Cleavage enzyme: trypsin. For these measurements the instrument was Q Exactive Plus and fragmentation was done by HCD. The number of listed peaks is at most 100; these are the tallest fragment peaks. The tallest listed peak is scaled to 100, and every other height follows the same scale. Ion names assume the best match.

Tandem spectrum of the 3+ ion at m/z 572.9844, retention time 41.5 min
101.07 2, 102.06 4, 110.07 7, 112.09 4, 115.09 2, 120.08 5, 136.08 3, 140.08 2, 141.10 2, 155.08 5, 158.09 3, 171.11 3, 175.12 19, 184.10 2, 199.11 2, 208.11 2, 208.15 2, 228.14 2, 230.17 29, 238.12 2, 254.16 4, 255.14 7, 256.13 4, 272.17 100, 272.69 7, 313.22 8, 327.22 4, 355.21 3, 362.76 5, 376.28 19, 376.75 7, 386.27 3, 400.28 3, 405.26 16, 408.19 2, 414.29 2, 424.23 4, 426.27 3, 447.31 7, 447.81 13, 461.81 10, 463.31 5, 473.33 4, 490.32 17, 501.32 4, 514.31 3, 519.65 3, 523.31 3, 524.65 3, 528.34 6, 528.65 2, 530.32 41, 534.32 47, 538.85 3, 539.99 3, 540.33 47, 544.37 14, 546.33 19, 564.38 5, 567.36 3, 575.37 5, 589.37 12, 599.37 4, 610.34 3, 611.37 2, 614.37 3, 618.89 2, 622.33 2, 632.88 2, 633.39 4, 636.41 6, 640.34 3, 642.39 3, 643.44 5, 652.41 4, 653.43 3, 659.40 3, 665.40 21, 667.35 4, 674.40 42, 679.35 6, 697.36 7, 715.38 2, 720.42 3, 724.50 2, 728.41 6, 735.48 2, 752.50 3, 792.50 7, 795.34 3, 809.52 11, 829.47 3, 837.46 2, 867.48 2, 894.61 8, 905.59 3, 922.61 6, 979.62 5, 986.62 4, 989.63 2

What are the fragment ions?
y1 175.12 | y2 272.17 | y7 795.34 | b1 386.27 | b4 653.43 | b4 2+ 327.22 | b5 752.50 | b5 2+ 376.75 | b6 809.52 | b6 2+ 405.26 | b7 922.61 | b7 2+ 461.81 | b8 979.62 | b8 2+ 490.32 | b9 2+ 538.85 | b10 2+ 589.37 | b11 2+ 632.88 | y1-NH3 158.09 | y2-H2O 254.16 | y2-NH3 255.14 | y3-H3PO4 355.21 | y6-H3PO4 640.34 | y7-H3PO4 697.36 | y9-H3PO4 867.48 | b2-NH3 426.27 | b4-NH3 636.41 | b5-NH3 735.48 | b6-NH3 792.50 | b7-NH3 905.59 | b12-H3PO4 2+ 674.40 | a5 724.50 | a7 894.61 | precursor-H3PO4 3+ 540.33 | int GP 155.08 | int GI 171.11 | int PT 199.11 | int GIG 228.14 | int GPT-H2O 238.12 | int GPT 256.13 | imm R-NH3 112.09 | tag ion 230.17

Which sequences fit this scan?
[TMT6plex]-RGPLVGIGPTST[Phospho]PR
ID confidence: 99%
Other contenders: none found